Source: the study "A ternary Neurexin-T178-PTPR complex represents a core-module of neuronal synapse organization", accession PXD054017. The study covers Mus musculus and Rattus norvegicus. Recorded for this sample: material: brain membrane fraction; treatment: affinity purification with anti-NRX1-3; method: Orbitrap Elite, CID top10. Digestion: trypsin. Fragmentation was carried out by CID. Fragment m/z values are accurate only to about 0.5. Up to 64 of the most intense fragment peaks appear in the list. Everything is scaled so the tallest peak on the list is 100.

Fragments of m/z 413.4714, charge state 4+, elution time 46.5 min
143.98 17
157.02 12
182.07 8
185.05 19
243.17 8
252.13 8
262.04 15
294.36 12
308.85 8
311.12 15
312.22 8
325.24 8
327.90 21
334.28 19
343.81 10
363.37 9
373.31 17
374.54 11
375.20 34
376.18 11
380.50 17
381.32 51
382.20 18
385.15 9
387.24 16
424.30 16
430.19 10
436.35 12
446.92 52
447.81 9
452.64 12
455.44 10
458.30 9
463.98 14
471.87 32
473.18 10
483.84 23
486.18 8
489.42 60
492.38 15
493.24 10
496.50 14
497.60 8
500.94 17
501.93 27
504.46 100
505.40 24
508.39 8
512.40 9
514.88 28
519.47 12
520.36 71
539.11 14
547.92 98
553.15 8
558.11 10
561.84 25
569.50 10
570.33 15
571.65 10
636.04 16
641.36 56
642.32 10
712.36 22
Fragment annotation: y3-H2O 2+ (182.07), b2-H2O (252.13), b5 2+ (325.24), y3 (381.32), y3 iso1 (382.20), y8 2+ (501.93), b4 (512.40), b8 2+ (514.88), y9 2+ (570.33), b10 2+ (636.04)
Likeliest peptide: [Formyl]-LKELHLEHNQFSK
Reliability: 0.60
Could also be: LK[Formyl]ELHLEHNQFSK 0.25; something else 0.15
The site of the modification is ambiguous.
Neutral mass: 1649.856 Da